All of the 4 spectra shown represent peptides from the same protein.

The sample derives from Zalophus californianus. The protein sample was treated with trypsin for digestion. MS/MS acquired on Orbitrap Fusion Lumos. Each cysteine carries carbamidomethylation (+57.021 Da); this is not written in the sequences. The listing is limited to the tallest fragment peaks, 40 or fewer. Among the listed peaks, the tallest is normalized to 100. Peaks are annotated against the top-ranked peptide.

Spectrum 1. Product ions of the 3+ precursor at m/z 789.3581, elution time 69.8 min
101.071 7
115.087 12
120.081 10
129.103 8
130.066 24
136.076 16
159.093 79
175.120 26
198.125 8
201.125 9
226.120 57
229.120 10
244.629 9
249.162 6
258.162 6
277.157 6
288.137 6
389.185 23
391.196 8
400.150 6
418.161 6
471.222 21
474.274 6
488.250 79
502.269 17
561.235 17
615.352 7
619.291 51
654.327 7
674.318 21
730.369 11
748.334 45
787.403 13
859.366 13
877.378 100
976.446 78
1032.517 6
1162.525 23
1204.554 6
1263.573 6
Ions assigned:
175.120,y1 +R
391.196,y3 +SE
488.250,y4 +P
244.629,y4(2+)
619.291,y5 +M
748.334,y6 +E
877.378,y7 +E
976.446,y8 +V
1162.525,y9 +W
1263.573,y10 +T
561.235,b5
674.318,b6 +L
787.403,b7 +L
1204.554,b11
471.222,y4-17
859.366,y7-18
198.125,internal-PQ-28
201.125,internal-LD-28
226.120,internal-PQ
229.120,internal-LD
249.162,internal-YL-28
277.157,internal-YL
288.137,internal-TW
389.185,internal-PQY
418.161,internal-DSNT
502.269,internal-PQYL
615.352,internal-PQYLL
101.071,immonium Q
136.076,immonium Y
159.093,immonium W
Proposed peptide: GDPQYLLDSNTWVEEMPSER
Assignment confidence: very high
Alternative assignments: nothing close

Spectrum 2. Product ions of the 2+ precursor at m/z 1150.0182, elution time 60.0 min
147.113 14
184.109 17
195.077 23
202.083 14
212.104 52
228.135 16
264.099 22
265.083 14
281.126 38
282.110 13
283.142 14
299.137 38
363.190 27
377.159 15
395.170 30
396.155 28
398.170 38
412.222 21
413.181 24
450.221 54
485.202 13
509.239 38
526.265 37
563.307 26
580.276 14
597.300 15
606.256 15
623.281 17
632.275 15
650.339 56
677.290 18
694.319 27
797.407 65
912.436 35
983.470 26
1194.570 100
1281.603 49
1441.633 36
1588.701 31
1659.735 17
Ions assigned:
147.113,y1 +K
363.190,y3 +SE
450.221,y4 +S
563.307,y5 +L
650.339,y6 +S
797.407,y7 +F
912.436,y8 +D
983.470,y9 +A
1194.570,y11 +PN
1281.603,y12 +S
1441.633,y13 +C
1588.701,y14 +F
1659.735,y15 +A
212.104,b2 +NP
299.137,b3 +S
413.181,b4 +N
526.265,b5 +L
195.077,b2-17
281.126,b3-18
282.110,b3-17
395.170,b4-18
396.155,b4-17
509.239,b5-17
623.281,b6-17
694.319,b7-17
184.109,a2
202.083,internal-SN
228.135,internal-NL
283.142,internal-PNA
398.170,internal-PNAD
412.222,internal-PSNL
597.300,internal-PSNLNA
632.275,internal-PNADFS
Proposed peptide: NPSNLNAFCSPNADFSLSSEK
Assignment confidence: very high
Alternative assignments: nothing close

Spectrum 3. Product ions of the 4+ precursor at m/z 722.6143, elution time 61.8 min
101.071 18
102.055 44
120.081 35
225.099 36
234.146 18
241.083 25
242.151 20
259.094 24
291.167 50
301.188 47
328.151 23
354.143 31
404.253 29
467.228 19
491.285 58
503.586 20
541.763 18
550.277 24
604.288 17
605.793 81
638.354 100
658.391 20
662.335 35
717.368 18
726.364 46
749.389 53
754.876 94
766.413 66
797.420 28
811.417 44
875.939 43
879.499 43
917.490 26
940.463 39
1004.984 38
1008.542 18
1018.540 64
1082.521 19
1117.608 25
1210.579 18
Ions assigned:
234.146,y2 +SK
291.167,y3 +G
404.253,y4 +L
491.285,y5 +S
638.354,y6 +F
766.413,y7 +Q
879.499,y8 +L
1008.542,y9 +E
225.099,b2 +SH
354.143,b3 +E
467.228,b4 +L
604.288,b5 +H
717.368,b6 +L
1082.521,b9 +NNH
541.763,b9(2+)
1210.579,b10 +Q
605.793,b10(2+)
662.335,b11(2+) +I
726.364,b12(2+) +Q
754.876,b13(2+) +G
503.586,b13(3+)
811.417,b14(2+) +L
875.939,b15(2+) +E
940.463,b16(2+) +E
1004.984,b17(2+) +E
749.389,y7-17
241.083,internal-EE-18
242.151,internal-QI
259.094,internal-EE
101.071,immonium Q
102.055,immonium E
120.081,immonium F
Proposed peptide: SHELHLNNHQIQGLEEELQFSLGSK
Assignment confidence: very high
Alternative assignments: nothing close

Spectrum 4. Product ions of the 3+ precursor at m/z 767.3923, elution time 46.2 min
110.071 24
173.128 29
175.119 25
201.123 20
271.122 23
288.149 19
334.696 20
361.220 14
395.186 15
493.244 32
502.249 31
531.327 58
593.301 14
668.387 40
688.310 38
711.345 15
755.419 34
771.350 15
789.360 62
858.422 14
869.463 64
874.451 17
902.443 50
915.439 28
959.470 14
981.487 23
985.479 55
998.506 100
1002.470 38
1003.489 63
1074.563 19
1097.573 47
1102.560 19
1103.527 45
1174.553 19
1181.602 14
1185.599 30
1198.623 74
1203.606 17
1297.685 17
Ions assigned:
175.119,y1 +R
361.220,y3 +SV
531.327,y5 +GL
668.387,y6 +H
334.696,y6(2+)
755.419,y7 +S
869.463,y8 +N
998.506,y9 +E
1097.573,y10 +V
1198.623,y11 +T
1297.685,y12 +V
288.149,b2 +MR
688.310,b6
789.360,b7 +T
395.186,b7(2+)
902.443,b8 +L
1003.489,b9 +T
502.249,b9(2+)
1102.560,b10 +V
1203.606,b11 +T
981.487,y9-17
1181.602,y11-17
271.122,b2-17
771.350,b7-18
985.479,b9-18
493.244,b9-18(2+)
1185.599,b11-18
593.301,b11-18(2+)
874.451,a8
1074.563,a10
173.128,internal-TV-28
201.123,internal-TV
110.071,immonium H
Proposed peptide: MRPSTDTLTVTVENSHGLSVR
Assignment confidence: very high
Alternative assignments: nothing close

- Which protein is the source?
  Complement C4-B-like (LOC113927201, A0A6J2DQU4).